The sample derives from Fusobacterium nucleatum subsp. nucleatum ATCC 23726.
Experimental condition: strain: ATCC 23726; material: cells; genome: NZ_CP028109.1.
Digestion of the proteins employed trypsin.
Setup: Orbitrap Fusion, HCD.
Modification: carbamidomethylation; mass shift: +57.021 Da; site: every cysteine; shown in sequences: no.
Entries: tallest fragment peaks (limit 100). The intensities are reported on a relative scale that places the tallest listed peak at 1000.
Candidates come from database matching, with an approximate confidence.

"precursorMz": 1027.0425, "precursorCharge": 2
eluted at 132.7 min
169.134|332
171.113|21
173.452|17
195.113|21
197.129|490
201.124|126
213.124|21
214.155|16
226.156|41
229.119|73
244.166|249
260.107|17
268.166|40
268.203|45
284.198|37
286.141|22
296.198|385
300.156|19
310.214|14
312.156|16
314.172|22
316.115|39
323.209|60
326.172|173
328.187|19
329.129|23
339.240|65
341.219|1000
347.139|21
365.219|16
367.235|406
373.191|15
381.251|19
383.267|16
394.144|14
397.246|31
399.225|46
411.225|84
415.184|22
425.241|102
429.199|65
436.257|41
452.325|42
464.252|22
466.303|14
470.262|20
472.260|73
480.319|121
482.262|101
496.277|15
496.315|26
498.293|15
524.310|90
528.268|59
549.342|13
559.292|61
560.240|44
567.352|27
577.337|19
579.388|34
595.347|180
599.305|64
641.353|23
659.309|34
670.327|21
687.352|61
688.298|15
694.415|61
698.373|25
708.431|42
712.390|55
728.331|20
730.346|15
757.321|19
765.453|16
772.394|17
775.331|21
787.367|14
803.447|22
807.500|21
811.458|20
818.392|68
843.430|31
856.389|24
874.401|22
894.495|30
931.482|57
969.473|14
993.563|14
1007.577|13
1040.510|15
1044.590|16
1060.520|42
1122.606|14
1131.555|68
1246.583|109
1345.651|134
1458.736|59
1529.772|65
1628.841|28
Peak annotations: y2 (244.17) | y3 (341.22) | y4 (472.26) | y5 (559.29) | y6 (687.35) | y7 (818.39) | y8 (931.48) | y9 (1060.52) | y10 (1131.56) | y11 (1246.58) | y12 (1345.65) | y13 (1458.74) | y14 (1529.77) | y15 (1628.84) | b2 (229.12) | b3 (326.17) | b4 (425.24) | b5 (524.31) | b6 (595.35) | b7 (708.43) | b8 (807.50) | b10 (993.56) | b11 (1122.61) | y2-H2O (226.16) | y3-H2O (323.21) | y6-NH3 (670.33) | b6-H2O (577.34) | a2 (201.12) | a4 (397.25) | a5 (496.32) | a6 (567.35) | int(PV-CO) (169.13) | int(VA) (171.11) | int(PP) (195.11) | int(PV) (197.13) | int(MQ) (260.11) | int(VAI) (284.20) | int(VDA) (286.14) | int(PVV) (296.20) | int(IPV) (310.21) | int(AEL) (314.17) | int(DAE) (316.12) | int(IVD) (328.19) | int(MQS-H2O) (329.13) | int(MQS) (347.14) | int(PVVA) (367.24) | int(LMQ) (373.19) | int(VVAI) (383.27) | int(AIVD) (399.23) | int(VDAE) (415.18) | int(DAEL) (429.20) | int(PVVAI) (480.32) | int(PVVAIV) (579.39)
Peptide call: DIPVVAIVDAELMQSMPPK 99%
Modifications: none | Precursor error: +3.4 ppm | Explained intensity: 80% | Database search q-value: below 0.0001 | Measured neutral mass: 2052.070 Da | Stretches of unproven order: D1-I2, P18-K19